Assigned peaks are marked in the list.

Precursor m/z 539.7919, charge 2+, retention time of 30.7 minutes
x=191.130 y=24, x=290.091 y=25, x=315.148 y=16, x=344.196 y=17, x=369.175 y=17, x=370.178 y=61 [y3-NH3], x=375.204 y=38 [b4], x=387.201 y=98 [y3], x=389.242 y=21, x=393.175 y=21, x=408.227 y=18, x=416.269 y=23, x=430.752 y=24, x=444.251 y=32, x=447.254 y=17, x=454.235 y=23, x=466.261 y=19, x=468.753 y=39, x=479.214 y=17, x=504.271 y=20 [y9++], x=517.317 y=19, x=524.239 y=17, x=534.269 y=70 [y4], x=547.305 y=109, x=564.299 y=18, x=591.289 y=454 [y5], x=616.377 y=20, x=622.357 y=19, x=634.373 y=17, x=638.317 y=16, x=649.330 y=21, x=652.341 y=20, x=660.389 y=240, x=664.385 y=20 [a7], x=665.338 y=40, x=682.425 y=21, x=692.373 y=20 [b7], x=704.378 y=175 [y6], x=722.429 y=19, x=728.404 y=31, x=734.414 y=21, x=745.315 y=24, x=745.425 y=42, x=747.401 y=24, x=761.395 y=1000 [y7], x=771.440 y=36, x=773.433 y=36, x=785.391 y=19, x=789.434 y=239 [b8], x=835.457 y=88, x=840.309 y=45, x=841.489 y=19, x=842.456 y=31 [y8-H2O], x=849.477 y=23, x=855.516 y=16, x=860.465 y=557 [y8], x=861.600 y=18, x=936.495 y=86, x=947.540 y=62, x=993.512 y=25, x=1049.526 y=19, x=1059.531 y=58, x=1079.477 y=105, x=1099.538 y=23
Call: AFVGIGFPDR
Match probability: 99%
Molecular formula: C51H75N13O13; Calculated monoisotopic mass: 1077.5607 Da; Share of listed intensity explained: 61%; Observed mass: 1077.569 Da; Order not fixed by the main ion series: D9-R10

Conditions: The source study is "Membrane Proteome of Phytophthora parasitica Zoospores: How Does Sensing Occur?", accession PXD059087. The sample was prepared from Phytophthora nicotianae. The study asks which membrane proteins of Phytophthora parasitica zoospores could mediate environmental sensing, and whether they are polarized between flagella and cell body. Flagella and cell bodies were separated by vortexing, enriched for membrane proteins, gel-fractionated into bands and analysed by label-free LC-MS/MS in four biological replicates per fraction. Sample conditions: material: zoospore flagella membrane fraction; time: zoospore stage; medium: V8 liquid medium, then 2% water agar for 7 days, zoospores released in water; extract: membrane-enriched (Mem-PER), SDS-PAGE gel band in-gel tryptic digest. Digestion protease: trypsin. The data come from timsTOF Pro.